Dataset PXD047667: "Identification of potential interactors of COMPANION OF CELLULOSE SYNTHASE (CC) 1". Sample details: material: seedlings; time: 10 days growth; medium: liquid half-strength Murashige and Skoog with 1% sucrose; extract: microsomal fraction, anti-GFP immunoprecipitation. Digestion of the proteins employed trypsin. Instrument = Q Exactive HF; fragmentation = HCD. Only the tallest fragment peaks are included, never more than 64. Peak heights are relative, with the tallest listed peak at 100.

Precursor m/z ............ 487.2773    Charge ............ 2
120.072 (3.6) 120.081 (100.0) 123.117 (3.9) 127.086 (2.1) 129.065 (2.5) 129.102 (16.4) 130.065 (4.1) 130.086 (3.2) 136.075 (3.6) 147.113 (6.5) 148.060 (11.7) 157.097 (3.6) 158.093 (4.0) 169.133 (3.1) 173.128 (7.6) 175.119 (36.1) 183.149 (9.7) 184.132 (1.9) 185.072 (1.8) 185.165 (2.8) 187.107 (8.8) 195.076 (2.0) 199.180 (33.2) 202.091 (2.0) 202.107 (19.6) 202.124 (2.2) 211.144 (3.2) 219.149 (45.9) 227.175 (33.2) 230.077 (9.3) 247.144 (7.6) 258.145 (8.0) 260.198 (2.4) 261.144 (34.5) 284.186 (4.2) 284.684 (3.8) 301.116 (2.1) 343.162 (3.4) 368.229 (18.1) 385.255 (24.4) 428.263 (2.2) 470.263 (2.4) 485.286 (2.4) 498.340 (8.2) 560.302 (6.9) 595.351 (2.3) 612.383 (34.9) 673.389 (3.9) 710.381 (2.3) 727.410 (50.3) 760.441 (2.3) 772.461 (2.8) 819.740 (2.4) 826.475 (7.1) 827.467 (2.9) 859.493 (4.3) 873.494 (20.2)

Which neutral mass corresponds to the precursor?
M = (m/z − 1.00728) × 2 = 972.540 Da.

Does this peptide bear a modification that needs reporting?
Nope.

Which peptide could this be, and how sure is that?
1. FVDNIPIR - 0.99

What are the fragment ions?
120.081 = Imm-F; 727.410 = y6; 219.149 = a2; 175.119 = y1; 612.383 = y5; 385.255 = y3; 368.229 = y3-NH3; 183.149 = internal IP-CO; 230.077 = internal DN; 498.340 = y4; 247.144 = b2; 826.475 = y7; 158.093 = y1-NH3; 343.162 = internal DNI; 211.144 = internal IP; 710.381 = y6-NH3; 595.351 = y5-NH3

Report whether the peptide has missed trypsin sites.
None present.

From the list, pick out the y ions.
y1, y3, y4, y5, y6 and y7.